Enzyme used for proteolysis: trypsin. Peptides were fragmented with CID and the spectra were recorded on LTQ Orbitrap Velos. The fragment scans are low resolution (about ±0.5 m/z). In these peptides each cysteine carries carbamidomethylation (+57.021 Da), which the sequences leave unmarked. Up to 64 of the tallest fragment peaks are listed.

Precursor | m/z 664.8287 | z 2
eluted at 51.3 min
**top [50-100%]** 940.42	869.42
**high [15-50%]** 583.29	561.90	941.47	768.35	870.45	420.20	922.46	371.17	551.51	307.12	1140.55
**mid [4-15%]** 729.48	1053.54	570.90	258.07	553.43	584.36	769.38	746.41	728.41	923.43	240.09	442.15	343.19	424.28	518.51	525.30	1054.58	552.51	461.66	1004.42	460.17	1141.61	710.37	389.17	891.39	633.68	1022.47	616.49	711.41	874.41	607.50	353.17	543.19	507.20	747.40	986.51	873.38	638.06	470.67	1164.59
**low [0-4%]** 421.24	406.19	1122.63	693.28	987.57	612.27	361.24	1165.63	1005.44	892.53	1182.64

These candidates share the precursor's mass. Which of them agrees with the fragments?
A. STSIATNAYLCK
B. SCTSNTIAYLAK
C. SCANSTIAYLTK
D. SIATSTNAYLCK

STSIATNAYLCK, option A. For the b and y ions, the match counts are 15 for A, 1 for B, 2 for C and 9 for D.

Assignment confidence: high, 99%
Marked peaks:
- b3-H2O+, 258.07
- y2+, 307.12
- a4+, 361.24
- b4-H2O+, 371.17
- b4+, 389.17
- y3+, 420.20
- y3+ 13C, 421.24
- b5-H2O+, 442.15
- b5+, 460.17
- y8++, 470.67
- b6-H2O+, 543.19
- y10-H2O++, 561.90
- y10++, 570.90
- y4+, 583.29
- y4+ 13C, 584.36
- b8-H2O+, 728.41
- b8+, 746.41
- b8+ 13C, 747.40
- y6+, 768.35
- y6+ 13C, 769.38
- y7+, 869.42
- y7+ 13C, 870.45
- b9-H2O+, 891.39
- y8-H2O+, 922.46
- y8+, 940.42
- y8+ 13C, 941.47
- b10-H2O+, 1004.42
- b10+, 1022.47
- y9+, 1053.54
- y9+ 13C, 1054.58
- y10-H2O+, 1122.63
- y10+, 1140.55
- y10+ 13C, 1141.61
- b11-H2O+, 1164.59
- b11+, 1182.64